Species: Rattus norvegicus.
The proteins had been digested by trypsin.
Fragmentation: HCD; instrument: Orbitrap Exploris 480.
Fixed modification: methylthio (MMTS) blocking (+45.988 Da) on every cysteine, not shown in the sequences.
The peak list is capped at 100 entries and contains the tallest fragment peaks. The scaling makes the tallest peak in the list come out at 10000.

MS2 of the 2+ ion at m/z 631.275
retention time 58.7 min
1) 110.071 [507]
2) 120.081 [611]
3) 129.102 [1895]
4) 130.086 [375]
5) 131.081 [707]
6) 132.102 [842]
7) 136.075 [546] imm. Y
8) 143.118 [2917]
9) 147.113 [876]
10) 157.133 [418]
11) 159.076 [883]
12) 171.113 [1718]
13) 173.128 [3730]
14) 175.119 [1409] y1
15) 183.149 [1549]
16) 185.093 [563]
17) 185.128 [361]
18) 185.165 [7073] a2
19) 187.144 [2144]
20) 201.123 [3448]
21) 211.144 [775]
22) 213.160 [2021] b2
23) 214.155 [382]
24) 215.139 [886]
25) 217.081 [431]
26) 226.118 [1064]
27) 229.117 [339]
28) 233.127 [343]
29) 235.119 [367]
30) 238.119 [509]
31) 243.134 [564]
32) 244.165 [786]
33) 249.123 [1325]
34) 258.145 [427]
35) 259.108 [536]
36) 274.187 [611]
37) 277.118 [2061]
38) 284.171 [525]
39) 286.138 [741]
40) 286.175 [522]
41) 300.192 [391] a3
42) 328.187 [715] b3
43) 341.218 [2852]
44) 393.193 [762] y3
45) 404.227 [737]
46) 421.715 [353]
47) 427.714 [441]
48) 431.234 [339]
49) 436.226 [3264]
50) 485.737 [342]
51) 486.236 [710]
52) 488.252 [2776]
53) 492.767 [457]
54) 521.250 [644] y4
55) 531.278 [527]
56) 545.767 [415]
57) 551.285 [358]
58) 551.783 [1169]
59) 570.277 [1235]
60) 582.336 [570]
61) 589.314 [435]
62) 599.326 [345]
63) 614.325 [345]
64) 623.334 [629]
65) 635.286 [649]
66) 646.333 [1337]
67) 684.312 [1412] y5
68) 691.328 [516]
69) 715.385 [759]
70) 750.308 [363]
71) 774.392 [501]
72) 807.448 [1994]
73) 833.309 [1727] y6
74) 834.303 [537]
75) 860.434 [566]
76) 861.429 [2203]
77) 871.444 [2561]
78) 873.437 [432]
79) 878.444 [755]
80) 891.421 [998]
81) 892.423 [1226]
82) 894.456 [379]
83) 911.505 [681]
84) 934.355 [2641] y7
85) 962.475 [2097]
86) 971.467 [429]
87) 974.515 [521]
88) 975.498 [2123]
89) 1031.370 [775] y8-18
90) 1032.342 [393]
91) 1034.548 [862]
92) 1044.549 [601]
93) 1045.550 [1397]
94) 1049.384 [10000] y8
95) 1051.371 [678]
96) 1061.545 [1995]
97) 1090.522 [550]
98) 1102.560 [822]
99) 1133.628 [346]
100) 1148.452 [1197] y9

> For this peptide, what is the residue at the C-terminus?
Arginine, written R.

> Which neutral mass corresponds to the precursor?
Neutral mass = 2 × (m/z − 1.00728) = 1260.535 Da.

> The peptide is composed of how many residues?
Residue count: 10.

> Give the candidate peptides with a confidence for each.
#1 LVDTCYQSMR (confidence 99%)